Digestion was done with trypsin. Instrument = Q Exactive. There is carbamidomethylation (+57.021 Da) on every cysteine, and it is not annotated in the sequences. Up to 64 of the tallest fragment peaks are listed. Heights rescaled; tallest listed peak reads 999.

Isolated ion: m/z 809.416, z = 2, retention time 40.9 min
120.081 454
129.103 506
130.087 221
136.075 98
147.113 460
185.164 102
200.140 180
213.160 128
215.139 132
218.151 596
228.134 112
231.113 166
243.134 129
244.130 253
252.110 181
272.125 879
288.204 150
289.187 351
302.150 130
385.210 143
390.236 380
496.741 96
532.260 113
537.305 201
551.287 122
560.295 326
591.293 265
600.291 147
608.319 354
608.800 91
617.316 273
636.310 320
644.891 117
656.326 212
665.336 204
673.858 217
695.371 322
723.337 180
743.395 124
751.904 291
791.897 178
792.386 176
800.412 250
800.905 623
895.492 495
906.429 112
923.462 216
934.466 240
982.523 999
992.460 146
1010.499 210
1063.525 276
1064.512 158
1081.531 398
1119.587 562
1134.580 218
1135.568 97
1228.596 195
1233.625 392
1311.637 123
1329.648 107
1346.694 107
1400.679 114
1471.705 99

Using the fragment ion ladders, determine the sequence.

Precursor at m/z 809.416 and 2+, hence neutral mass 1616.817 Da.

Beginning at water plus a proton (19.018), read the y ions from the C-terminus:
y1 147.113: +128.095 = K
y2 218.151: +71.038 = A
y3 289.187: +71.036 = A
y4 390.236: +101.049 = T
y5 537.305: +147.069 = F
y7 695.371: +158.066 = a gap that may be A + S, or G + T (this step gives no order)
y9 895.492: +200.121 = a gap that may be L/I + S, or T + V (this step gives no order)
y10 982.523: +87.031 = S
y11 1119.587: +137.064 = H
y12 1233.625: +114.038 = N
From: last y ion; to: whole peptide (MH+); difference: 384.20 = residues left unassigned

The b ladder begins at 1.007 (a proton) and is read from the N-terminus:
b? 272.125: +271.118 = a gap that may be D + R (this step gives no order)
b? 385.210: +113.085 = L/I
b? 636.310: +251.100 = a gap that may be H + N (this step gives no order)
b? 723.337: +87.027 = S
b? 923.462: +200.125 = a gap that may be L/I + S, or T + V (this step gives no order)
b? 1010.499: +87.037 = S
b? 1081.531: +71.032 = A
b? 1228.596: +147.065 = F
b? 1329.648: +101.052 = T
b? 1400.679: +71.031 = A
Interval from the last b ion to the full peptide (MH+ less H2O): 199.14 = a gap that may be A + K (this step gives no order)

What the steps support is [271.118 Da]LNHS[200.125 Da]SAFTAAK; they leave the rest open. Any L could be I.

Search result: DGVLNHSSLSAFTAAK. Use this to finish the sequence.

271.118: DGV, 271.117 by calculation
200.125: SL, 200.116 by calculation
Total: 1616.816 Da calculated, 1616.817 Da from the precursor.

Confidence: 0.99
Fragment ions: 120.08 [F immonium]; 129.10 [y1-H2O]; 130.09 [y1-NH3]; 147.11 [y1]; 185.16 [int VL-CO]; 200.14 [y2-H2O]; 213.16 [int VL]; 218.15 [y2]; 228.13 [int LN]; 244.13 [a3]; 252.11 [int NH]; 272.13 [b3]; 289.19 [y3]; 385.21 [b4]; 390.24 [y4]; 496.74 [b10-H2O++]; 532.26 [b11-H2O++]; 537.31 [y5]; 551.29 [y11-H2O++]; 560.30 [y11++]; 608.32 [a6]; 608.80 [y12-NH3++]; 617.32 [y12++]; 636.31 [b6]; 656.33 [b13-H2O++]; 673.86 [y13++]; 695.37 [y7]; 723.34 [b7]; 743.40 [y15-NH3++]; 751.90 [y15++]; 800.41 [parent-H2O++]; 800.91 [parent-NH3++]; 895.49 [y9]; 906.43 [b9-NH3]; 923.46 [b9]; 982.52 [y10]; 1010.50 [b10]; 1063.53 [b11-H2O]; 1064.51 [b11-NH3]; 1081.53 [b11]; 1119.59 [y11]; 1228.60 [b12]; 1233.63 [y12]; 1311.64 [b13-H2O]; 1329.65 [b13]; 1400.68 [b14]